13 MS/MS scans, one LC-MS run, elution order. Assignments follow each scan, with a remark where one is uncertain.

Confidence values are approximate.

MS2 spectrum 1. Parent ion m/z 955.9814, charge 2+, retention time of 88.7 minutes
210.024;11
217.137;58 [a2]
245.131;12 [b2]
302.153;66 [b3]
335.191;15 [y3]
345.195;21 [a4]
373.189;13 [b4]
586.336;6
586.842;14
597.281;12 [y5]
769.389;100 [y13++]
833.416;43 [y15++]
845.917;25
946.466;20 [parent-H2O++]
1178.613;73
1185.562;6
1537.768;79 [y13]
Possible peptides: {"MIGAPEKETEVKFDTSK via the M+1 peak": "strong"}

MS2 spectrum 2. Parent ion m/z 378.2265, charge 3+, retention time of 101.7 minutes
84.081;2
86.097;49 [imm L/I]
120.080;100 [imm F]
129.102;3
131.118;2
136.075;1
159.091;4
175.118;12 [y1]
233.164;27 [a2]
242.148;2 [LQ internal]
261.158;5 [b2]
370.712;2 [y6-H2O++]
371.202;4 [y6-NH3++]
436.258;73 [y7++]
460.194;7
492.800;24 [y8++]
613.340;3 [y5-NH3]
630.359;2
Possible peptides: {"FLLQAEVRR via the M+1 peak": "very strong"}

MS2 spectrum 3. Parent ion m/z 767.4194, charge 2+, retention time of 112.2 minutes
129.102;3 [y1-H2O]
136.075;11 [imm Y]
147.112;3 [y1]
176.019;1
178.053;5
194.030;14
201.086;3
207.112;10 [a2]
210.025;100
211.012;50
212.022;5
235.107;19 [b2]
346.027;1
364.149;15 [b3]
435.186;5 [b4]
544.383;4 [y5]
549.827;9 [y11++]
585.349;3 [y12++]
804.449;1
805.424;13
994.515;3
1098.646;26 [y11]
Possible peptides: {"YAEAPASIADGIVKK via the M+1 peak": "strong"}

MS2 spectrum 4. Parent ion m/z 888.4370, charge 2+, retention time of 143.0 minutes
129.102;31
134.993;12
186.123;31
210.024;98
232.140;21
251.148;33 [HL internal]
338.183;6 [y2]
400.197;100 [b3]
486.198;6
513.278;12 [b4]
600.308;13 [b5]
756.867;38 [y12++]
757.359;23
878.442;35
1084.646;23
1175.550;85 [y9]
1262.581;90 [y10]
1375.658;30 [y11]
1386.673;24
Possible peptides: {"YVHLSPEELMTHYR via the M+1 peak": "strong"}

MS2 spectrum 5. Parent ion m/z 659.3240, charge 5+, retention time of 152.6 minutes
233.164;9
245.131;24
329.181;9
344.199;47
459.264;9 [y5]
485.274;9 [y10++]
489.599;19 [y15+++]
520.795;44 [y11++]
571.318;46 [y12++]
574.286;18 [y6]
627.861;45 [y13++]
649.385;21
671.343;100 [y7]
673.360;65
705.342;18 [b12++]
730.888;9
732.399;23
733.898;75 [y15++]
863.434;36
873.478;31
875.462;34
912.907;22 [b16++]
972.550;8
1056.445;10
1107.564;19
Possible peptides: {"FDRDLKDSAVFDEDGNPDLTAGLKPDGIGGR via the M+2 peak": "strong"}

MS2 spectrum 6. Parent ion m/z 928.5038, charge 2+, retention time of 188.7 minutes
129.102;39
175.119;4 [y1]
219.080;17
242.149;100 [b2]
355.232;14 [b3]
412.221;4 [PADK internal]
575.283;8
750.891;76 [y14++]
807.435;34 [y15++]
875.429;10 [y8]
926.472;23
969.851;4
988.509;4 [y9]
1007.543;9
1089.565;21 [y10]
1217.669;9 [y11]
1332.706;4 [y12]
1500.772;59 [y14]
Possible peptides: {"LQLPADKTLAELSGGWR via the M+1 peak": "very strong"}

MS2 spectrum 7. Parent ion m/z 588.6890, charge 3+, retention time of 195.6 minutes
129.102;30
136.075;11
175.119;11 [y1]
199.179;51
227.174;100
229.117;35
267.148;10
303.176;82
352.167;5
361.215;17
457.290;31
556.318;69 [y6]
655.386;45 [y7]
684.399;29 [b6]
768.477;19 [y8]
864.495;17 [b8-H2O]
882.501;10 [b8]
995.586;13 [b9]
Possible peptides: {"RLVSLDPTLLVGGLGPR via the M+1 peak": "strong"}

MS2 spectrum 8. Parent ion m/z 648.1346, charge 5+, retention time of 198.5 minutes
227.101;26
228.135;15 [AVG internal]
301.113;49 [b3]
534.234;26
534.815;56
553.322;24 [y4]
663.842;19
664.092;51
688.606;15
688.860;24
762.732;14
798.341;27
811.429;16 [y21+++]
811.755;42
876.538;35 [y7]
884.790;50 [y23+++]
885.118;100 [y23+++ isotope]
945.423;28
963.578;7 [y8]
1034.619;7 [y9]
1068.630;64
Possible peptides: {"GENLAVGYFAQHQLDSLDDKASPLLHLQR via the M+1 peak": "strong"}

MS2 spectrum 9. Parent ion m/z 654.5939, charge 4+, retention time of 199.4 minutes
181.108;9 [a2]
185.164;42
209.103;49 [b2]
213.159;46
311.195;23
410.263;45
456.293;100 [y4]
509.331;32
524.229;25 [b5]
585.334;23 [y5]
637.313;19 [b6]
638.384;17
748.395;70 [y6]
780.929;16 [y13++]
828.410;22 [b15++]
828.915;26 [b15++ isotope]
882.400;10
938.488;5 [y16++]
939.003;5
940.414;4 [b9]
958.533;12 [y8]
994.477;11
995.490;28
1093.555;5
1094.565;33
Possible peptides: {"HAPSMLTSDLALRFDPIYEPIAR via the M+2 peak": "moderate", "HAPAM(ox)LTSDLALRFDPIYEPIAR via the M+2 peak": "very weak"}
The evidence is split between these peptides.

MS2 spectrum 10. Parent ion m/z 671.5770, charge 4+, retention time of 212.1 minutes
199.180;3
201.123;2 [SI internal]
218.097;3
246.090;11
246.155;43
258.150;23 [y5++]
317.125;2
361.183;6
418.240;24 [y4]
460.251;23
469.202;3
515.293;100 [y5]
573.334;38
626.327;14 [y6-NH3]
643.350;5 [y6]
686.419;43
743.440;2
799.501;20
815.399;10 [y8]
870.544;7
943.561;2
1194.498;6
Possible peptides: {"SSGAELLDAFVYHNYSIGDQPGSVR via the M+1 peak": "weak"}

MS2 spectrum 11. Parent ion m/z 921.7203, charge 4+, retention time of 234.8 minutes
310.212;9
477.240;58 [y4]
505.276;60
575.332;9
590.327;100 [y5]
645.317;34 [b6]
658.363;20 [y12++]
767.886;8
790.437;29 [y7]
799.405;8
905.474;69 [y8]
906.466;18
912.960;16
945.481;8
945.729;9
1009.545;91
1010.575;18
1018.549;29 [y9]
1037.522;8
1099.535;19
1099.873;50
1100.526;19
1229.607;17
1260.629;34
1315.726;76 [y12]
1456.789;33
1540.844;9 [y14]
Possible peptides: {"TDKQTAPQQAGDLVEVENFAPQPSLLDSIISQSR via the M+1 peak": "weak"}

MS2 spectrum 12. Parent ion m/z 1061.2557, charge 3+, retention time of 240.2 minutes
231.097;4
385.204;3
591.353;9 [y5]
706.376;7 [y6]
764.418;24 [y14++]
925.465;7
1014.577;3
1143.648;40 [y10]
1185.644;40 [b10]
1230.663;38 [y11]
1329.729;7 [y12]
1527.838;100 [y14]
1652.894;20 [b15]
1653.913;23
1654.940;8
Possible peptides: {"KIMWTVQGQLPLSGLPTVSPQIVDSPFLK via the M+2 peak": "strong"}

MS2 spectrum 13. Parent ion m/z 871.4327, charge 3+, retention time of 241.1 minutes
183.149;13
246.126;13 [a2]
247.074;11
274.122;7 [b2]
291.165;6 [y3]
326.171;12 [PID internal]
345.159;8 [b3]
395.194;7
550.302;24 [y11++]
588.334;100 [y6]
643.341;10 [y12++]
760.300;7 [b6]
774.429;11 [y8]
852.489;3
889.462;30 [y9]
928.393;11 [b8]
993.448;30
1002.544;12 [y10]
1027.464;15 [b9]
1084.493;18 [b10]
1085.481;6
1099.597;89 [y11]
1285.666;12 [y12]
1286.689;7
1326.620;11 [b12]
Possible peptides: {"C(cam)IAWNDPAVGIEWPIDSVPSLSGK via the M+1 peak": "very strong"}

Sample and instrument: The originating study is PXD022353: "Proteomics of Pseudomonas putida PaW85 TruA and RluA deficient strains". Biological source: Pseudomonas putida KT2440. The protease used was trypsin. Instrument = LTQ Orbitrap XL.